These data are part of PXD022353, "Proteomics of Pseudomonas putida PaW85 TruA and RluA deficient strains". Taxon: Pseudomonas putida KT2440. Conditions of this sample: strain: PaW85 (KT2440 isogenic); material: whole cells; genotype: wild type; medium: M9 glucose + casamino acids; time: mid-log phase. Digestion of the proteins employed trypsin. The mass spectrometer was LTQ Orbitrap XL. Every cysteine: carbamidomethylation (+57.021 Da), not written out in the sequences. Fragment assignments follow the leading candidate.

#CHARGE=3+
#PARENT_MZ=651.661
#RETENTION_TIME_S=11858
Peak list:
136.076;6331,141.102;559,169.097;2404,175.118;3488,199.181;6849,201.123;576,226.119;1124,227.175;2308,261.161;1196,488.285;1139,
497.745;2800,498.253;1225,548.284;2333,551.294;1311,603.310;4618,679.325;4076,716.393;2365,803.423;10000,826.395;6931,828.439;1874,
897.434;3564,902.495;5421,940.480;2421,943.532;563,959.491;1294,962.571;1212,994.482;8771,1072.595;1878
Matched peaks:
mz,ion
175.118,y1 +R
548.284,y4 +EMI
679.325,y5 +M
826.395,y6 +F
897.434,y7 +A
994.482,y8 +P
497.745,y8(2+)
227.175,b2 +IL
828.439,b8
959.491,b9 +M
199.181,a2
141.102,int. PA-CO
169.097,int. PA
Plausible peptides: {"ILADKEASMPAFMEMIR": "99%"}
Mods: none; Chemical formula: C85H141N21O25S3; Theoretical neutral mass: 1951.9570 Da; Share of listed intensity explained: 53%; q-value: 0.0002; Organism: Pseudomonas putida